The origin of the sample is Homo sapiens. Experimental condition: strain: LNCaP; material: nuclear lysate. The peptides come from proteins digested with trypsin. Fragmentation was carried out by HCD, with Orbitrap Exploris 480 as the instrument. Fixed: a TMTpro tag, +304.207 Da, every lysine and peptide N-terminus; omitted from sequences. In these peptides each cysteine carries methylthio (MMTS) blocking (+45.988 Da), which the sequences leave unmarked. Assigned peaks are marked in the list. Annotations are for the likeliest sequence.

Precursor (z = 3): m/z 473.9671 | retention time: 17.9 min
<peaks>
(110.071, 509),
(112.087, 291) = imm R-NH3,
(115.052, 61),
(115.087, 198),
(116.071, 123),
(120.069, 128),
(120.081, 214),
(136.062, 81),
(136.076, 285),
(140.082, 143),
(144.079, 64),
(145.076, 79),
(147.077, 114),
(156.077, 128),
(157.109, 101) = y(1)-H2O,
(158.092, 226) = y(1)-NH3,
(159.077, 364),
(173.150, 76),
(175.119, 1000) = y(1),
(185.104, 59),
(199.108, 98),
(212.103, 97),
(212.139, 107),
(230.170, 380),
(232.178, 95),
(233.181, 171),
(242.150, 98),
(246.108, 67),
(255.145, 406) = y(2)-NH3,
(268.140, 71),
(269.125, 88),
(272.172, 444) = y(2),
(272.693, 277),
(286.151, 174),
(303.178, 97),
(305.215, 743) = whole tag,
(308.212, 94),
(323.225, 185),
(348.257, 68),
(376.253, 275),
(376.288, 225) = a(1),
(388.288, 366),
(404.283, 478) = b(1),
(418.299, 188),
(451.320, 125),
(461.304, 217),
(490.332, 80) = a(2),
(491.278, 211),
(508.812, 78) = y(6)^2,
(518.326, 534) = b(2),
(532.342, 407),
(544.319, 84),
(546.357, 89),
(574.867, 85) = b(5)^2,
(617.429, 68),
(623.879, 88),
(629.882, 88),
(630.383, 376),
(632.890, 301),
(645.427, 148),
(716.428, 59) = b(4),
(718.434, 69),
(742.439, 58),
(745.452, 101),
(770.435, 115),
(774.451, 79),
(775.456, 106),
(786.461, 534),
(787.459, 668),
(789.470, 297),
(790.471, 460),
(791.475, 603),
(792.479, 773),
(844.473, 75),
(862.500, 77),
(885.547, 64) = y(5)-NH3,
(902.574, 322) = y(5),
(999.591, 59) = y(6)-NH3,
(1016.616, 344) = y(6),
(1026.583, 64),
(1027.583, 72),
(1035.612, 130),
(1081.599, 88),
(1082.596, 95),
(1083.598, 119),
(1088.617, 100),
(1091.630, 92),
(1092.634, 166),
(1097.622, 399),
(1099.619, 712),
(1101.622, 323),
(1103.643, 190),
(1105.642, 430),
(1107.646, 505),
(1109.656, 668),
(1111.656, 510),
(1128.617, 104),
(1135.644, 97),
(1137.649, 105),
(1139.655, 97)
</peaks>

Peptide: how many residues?
7 residues in total.

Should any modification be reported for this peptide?
Negative.

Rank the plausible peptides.
- VNPTKPR - 95%

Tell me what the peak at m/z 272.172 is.
That's y(2) at m/z 272.172, in other words the last 2 residues (PR), charge 1+.

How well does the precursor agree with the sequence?
m/z calculated: 473.9691. Resulting error: -4.2 ppm.

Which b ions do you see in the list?
b1, b2, b4 and b5.